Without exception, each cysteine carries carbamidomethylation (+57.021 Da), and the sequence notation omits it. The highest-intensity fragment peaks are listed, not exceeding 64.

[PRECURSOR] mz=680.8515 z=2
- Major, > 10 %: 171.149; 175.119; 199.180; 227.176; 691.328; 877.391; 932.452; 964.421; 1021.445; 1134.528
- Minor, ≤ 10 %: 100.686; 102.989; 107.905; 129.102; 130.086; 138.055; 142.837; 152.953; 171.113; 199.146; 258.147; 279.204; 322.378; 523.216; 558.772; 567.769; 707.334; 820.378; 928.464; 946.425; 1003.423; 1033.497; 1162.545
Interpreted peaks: {"y1-18": 129.102, "y1-17": 130.086, "internal-LG": 171.113, "a2": 199.180, "b2": 227.176, "y2-18": 258.147, "y11^2": 567.769, "y6": 691.328, "y8": 877.391, "y9": 964.421, "y10": 1021.445, "y11": 1134.528}
Proposed peptide: LLLGSGEGTQEEK, 99%
PTMs: none
Monoisotopic mass: 1359.6882 Da
Explained intensity: 71%
Protein's organism: Toxoplasma gondii

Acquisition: The sample derives from Toxoplasma gondii ME49. Conditions of this sample: strain: ME49; extract: in-gel tryptic digest. For digestion, trypsin was used. Recorded on Orbitrap Eclipse.